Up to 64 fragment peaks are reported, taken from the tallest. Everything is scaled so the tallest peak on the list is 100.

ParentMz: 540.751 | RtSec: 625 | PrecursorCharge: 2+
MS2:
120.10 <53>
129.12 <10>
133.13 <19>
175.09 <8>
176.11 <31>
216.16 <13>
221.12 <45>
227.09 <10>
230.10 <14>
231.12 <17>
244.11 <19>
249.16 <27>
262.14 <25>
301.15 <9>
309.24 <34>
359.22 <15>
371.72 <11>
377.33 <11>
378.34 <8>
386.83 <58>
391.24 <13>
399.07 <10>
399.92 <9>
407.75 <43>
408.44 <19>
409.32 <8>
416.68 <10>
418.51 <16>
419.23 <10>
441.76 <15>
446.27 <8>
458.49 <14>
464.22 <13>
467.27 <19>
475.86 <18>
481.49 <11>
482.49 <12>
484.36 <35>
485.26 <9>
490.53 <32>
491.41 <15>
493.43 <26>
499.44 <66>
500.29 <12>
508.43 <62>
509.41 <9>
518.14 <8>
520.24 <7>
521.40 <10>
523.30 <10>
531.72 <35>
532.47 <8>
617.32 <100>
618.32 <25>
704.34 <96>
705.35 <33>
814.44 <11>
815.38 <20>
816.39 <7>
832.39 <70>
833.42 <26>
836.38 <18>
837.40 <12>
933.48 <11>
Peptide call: FTQSPEESR
Confidence: 99%
Molecular formula: C45H69N13O18 | Cleavages seen: 8 of 8 | Protein match: RNA-metabolising metallo-beta-lactamase (Ccel_1759, B8I2W7) | Species: Ruminiclostridium cellulolyticum | Stretches of unproven order: none
Peak assignments: 617.32 y5, 704.34 y6, 832.39 y7, 221.12 a2, 531.72 p-18^2, 309.24 y5^2, 705.35 y6 iso1, 249.16 b2, 833.42 y7 iso1, 618.32 y5 iso1, 262.14 y2, 815.38 y7-17, 244.11 y2-18, 467.27 y8^2, 231.12 b2-18, 359.22 b3-18, 391.24 y3, 464.22 b4, 933.48 y8, 377.33 b3, 416.68 y7^2, 446.27 b4-18, 175.09 y1, 520.24 y4, 816.39 y7-17 iso1

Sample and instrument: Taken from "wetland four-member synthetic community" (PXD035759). Conditions of this sample: organism: Ruminiclostridium cellulolyticum + Desulfovibrio vulgaris + Methanospirillum hungatei + Methanosaeta concilii; strain: H10 + Hildenborough + JF-1 + GP6; material: cells (quad-culture cell pellet); medium: modified VM medium with 10 g/L cellulose. enzyme=trypsin. Run on LTQ Orbitrap Elite, fragmented with HCD. Low-resolution MS/MS; allow 0.5 m/z on fragment masses.